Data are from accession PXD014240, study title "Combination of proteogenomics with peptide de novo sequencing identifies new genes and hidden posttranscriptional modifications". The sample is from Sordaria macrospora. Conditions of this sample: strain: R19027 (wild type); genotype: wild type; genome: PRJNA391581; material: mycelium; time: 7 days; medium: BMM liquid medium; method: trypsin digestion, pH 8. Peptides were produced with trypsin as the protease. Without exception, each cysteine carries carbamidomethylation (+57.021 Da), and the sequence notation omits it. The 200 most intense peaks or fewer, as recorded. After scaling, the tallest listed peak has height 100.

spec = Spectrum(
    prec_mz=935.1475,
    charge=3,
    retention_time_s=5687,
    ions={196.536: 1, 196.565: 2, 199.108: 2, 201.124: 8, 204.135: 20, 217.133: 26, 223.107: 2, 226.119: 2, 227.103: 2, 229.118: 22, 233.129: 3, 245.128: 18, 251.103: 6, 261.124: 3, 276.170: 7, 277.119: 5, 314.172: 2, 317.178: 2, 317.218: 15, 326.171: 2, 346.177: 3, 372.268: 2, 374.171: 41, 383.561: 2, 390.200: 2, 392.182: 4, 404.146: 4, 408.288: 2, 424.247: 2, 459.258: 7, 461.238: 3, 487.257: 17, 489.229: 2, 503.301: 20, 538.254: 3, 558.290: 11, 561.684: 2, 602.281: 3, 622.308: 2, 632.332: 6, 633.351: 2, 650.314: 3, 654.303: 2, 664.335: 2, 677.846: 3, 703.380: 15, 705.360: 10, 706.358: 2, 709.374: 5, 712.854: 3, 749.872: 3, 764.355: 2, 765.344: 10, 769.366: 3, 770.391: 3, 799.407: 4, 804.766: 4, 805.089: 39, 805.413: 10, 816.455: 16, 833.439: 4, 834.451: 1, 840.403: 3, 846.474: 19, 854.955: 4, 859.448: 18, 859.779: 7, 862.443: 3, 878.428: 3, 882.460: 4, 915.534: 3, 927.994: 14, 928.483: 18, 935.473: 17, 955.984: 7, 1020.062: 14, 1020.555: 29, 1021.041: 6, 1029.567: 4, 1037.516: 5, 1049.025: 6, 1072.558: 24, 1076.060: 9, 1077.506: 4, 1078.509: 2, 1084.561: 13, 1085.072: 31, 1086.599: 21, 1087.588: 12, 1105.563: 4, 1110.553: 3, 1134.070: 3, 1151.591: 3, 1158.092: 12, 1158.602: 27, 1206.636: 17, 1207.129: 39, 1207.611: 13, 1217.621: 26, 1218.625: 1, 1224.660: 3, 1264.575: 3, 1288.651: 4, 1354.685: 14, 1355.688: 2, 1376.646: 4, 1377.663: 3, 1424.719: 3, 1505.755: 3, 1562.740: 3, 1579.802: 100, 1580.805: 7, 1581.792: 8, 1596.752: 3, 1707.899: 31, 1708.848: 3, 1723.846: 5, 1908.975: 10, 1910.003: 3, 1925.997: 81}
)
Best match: LDYPFEIAFKPQHMGNVLAEWLGK [very high, 99%]
Elemental formula: C133H195N31O34S
Bond coverage: 20 of 23
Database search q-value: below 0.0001
Neutral mass: 2802.421 Da
Order not fixed by the main ion series: L1-D2, P11-Q12, G23-K24
Explained peaks:
y14	1579.802
y17	1925.997
b3-H2O	374.171
y21^2+ isotope	1207.129
y15	1707.899
y20^2+ isotope	1158.602
internal PF-CO	217.133
y11	1217.621
b2	229.118
y10	1086.599
y4	503.301
y2	204.135
internal PF	245.128
internal PFEI	487.257
y21^2+	1206.636
y7	816.455
y3	317.218
y6	703.380
y18^2+	1020.062
y12	1354.685
y16^2+	927.994
b10-NH3	1207.611
y19^2+	1084.561
y20^2+	1158.092
internal PFEIA	558.290
y17-NH3	1908.975
internal PFEIAF	705.360
b6	765.344
y19-NH3^2+	1076.060
a2	201.124
internal FK	276.170
y14 isotope	1580.805
y5	632.332
internal FE	277.119
b3	392.182
y9	1029.567
internal YP-CO	233.129
b7	878.428
a4	461.238
internal YP	261.124
y8	915.534
y12^2+	677.846
b4	489.229
internal FEI	390.200
y12 isotope	1355.688
internal PQ	226.119
internal EIA	314.172
internal PFEIAF isotope	706.358
y11 isotope	1218.625